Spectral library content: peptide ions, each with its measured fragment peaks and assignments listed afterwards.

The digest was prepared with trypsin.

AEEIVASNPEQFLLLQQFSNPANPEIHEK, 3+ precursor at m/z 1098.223
227.103 12 int(PE)
243.135 10 int(EI)
244.130 3
259.092 9 int(EE)
263.138 5
267.109 10 int(HE)
283.140 5 int(NPA)
300.156 4
302.134 3 a3
324.191 4 int(EIV-H2O)
330.060 9
330.129 100 b3
342.203 3 int(EIV)
348.065 3
354.168 5
355.160 34 int(PEQ)
372.181 6
380.195 2 int(EIH)
393.137 3
401.166 4
413.212 22 y3
415.219 17 a4
428.038 4
429.199 8
443.216 25 b4
477.245 10 int(PEIH)
485.274 3
502.229 10 int(PEQF)
508.003 5
526.301 10 y4
542.282 4 b5
587.327 3
599.246 3
606.289 8 int(PEIHE)
615.315 10 int(PEQFL)
728.399 12 int(PEQFLL)
734.382 4 y6-H2O
752.393 71 y6
759.381 3
774.348 3
797.401 3
816.390 4
866.437 10 y7
887.429 3
888.417 7
929.484 3
937.489 3 y8
1000.509 2
1034.528 61 y9
1138.523 2
1148.577 9 y10
1214.677 4
1235.603 13 y11
1382.680 12 y12
1383.659 8
1493.697 12 y13-NH3
1620.764 11 y14-H2O
1622.759 7
1638.797 7 y14
1639.765 8
1751.865 19 y15
1753.852 3
1864.941 14 y16
3091.870 2
Conf.: 99%